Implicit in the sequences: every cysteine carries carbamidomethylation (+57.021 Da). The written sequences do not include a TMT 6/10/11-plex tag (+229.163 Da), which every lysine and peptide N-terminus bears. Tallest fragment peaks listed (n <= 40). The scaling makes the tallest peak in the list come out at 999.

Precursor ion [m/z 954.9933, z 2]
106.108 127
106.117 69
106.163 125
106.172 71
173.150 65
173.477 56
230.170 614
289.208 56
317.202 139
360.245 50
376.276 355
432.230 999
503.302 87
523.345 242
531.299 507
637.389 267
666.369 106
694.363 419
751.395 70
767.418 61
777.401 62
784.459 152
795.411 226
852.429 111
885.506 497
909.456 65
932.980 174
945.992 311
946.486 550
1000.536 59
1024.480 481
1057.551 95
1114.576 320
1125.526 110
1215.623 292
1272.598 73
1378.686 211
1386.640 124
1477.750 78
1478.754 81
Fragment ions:
ion	m/z
y1+	376.276
y2+	523.345
y3+	637.389
y4+	784.459
y5+	885.506
y6+	1000.536
y7+	1057.551
y8+	1114.576
y9+	1215.623
y10+	1378.686
y11+	1477.750
b1+	317.202
b2+	432.230
b3+	531.299
b4+	694.363
b5+	795.411
b6+	852.429
b7+	909.456
b8+	1024.480
b9+	1125.526
b10+	1272.598
b11+	1386.640
b5-H2O+	777.401
a1+	289.208
a3+	503.302
a4+	666.369
a5+	767.418
p-H2O++	945.992
p-NH3++	946.486
cleaved tag	230.170
y11+ iso1	1478.754
Peptide: SDVYTGGDTFNFK (99%)
Mods: only the fixed ones
Formula: C81[13C]8H131N17[15N]2O27
Error: +2.6 ppm
Share of listed intensity explained: 91%
Backbone bonds with an ion: 12 of 12
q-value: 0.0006
Neutral mass: 1907.972 Da
Specificity: one end was not made by the enzyme
Residues the ladder does not order: none

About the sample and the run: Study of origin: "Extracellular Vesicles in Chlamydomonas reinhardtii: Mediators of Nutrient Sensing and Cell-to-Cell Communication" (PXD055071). Species: Chlamydomonas reinhardtii. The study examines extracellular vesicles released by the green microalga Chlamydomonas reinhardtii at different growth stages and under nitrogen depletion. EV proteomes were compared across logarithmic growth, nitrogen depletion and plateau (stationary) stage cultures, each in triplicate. Experimental condition: material: extracellular vesicles from culture medium. The digest was prepared with trypsin. Fragmentation: HCD; instrument: Orbitrap Fusion.